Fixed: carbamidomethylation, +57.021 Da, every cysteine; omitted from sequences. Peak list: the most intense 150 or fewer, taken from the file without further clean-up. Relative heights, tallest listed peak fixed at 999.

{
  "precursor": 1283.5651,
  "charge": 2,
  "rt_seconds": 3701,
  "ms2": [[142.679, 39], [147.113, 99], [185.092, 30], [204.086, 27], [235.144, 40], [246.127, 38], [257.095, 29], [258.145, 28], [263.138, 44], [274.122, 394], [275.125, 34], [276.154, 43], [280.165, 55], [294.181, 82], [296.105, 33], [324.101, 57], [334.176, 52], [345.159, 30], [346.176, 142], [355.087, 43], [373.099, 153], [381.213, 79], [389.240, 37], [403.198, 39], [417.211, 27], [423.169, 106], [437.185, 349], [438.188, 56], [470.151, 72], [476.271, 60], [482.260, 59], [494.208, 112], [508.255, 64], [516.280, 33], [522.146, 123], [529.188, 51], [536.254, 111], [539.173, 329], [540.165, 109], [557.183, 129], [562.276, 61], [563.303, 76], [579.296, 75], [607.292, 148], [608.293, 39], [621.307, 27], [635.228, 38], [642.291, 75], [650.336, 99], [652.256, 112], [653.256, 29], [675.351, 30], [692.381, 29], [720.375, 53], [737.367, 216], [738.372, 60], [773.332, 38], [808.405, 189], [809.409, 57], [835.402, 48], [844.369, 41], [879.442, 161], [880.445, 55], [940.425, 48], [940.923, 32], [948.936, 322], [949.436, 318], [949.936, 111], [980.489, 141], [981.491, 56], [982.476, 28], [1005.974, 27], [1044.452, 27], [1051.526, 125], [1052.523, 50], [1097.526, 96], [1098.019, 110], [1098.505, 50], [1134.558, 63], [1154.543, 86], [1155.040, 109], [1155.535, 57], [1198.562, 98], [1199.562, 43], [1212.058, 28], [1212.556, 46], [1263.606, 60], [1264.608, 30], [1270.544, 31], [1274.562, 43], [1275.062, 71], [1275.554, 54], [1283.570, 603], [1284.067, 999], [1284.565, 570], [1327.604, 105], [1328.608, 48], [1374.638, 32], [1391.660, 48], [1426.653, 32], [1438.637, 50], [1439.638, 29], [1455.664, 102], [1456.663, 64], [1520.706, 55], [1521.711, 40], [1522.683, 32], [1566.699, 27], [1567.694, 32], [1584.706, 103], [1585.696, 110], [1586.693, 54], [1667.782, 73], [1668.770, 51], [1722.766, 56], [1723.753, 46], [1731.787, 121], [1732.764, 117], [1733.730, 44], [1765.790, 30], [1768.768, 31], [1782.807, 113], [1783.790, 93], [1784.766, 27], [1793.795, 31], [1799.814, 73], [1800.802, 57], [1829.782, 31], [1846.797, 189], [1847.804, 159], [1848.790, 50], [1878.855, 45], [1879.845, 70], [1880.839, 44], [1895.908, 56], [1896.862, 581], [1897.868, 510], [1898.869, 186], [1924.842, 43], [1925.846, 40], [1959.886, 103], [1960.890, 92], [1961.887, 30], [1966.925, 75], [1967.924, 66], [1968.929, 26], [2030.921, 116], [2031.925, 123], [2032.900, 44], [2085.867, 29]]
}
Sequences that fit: {"[Formyl]-DDNPSLPPFERPEAEAMCTSFK": "90%"}
Modifications: formylation on the N-terminus; Elemental formula: C110H164N28O39S2; Precursor mass error: +0.2 ppm; Bonds covered: 17 of 21; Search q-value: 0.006; Residues whose order the peaks leave open: P8-E10, P12-E13, A14-E15
Interpreted peaks:
147.113 → y(1)
294.181 → y(2)
355.087 → b(3)-H2O
373.099 → b(3)
381.213 → y(3)
470.151 → b(4)
482.260 → y(4)
529.188 → a(5)
539.173 → b(5)-H2O
557.183 → b(5)
642.291 → y(5)
652.256 → b(6)-H2O
653.256 → b(6)-H2O M+1
773.332 → y(6)
844.369 → y(7)
940.425 → y(16)-NH3++
940.923 → y(16)-NH3++ M+1
948.936 → y(16)++
949.436 → y(16)++ M+1
949.936 → y(16)++ M+2
1044.452 → y(9)
1097.526 → y(19)++
1098.019 → y(19)++ M+1
1154.543 → y(20)++
1155.040 → y(20)++ M+1
1155.535 → y(20)++ M+2
1212.058 → y(21)++
1212.556 → y(21)++ M+1
1270.544 → y(11)
1274.562 → parent-H2O++
1275.062 → parent-H2O++ M+1
1275.554 → parent-H2O++ M+2
1283.570 → parent++
1284.067 → parent++ M+1
1284.565 → parent++ M+2
1426.653 → y(12)
1522.683 → b(13)
1722.766 → b(15)
1793.795 → b(16)
1799.814 → y(15)
1800.802 → y(15) M+1
1878.855 → y(16)-H2O
1879.845 → y(16)-NH3
1880.839 → y(16)-NH3 M+1
1896.862 → y(16)
1897.868 → y(16) M+1
1898.869 → y(16) M+2
1924.842 → b(17)
1925.846 → b(17) M+1

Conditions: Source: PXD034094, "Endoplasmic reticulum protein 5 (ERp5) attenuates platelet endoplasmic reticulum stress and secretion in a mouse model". The sample was sourced from Mus musculus. Conditions of this sample: genotype: wild type; material: platelet releasate; treatment: thrombin 0.5 U/ml; time: 5 min; sex: male. For digestion, trypsin was used. The instrument was Q Exactive HF, and the fragmentation method was HCD.